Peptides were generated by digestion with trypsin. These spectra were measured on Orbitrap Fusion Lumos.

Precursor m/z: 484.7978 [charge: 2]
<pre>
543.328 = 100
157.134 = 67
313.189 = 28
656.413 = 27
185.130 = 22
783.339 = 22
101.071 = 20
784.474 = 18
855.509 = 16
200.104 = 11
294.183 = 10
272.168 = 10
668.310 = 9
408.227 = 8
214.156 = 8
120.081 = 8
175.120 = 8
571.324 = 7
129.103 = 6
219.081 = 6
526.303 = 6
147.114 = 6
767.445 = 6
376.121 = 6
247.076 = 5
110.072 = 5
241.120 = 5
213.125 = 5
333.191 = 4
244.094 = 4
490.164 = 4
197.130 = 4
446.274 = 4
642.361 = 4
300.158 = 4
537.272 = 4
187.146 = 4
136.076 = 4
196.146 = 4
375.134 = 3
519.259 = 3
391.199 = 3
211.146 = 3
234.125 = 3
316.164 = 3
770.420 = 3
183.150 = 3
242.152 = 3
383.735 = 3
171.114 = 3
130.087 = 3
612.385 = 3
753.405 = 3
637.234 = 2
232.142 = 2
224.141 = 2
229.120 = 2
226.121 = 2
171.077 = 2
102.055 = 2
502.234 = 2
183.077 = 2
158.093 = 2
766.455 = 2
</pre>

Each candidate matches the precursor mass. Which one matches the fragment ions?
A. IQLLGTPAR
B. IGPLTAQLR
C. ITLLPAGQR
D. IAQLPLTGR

D, i.e. IAQLPLTGR.

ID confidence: 0.99
Ions assigned:
| m/z | ion |
|---|---|
| 175.120 | y1+ |
| 232.142 | y2+ |
| 333.191 | y3+ |
| 446.274 | y4+ |
| 543.328 | y5+ |
| 272.168 | y5++ |
| 656.413 | y6+ |
| 784.474 | y7+ |
| 855.509 | y8+ |
| 185.130 | b2+ |
| 313.189 | b3+ |
| 158.093 | y1-NH3+ |
| 316.164 | y3-NH3+ |
| 526.303 | y5-NH3+ |
| 766.455 | y7-H2O+ |
| 767.445 | y7-NH3+ |
| 383.735 | y7-H2O++ |
| 157.134 | a2+ |
| 183.150 | int. LP-CO |
| 200.104 | int. AQ |
| 211.146 | int. LP |
| 214.156 | int. QL-CO |
| 242.152 | int. QL |
| 101.071 | imm. Q |
Probably co-isolated: ALDMENFK/2 at m/z 484.23, with y1+ 147.114, y2+ 294.183, b3+ 300.158, y3+ 408.227, y4+ 537.272, y5+ 668.310, y6+ 783.339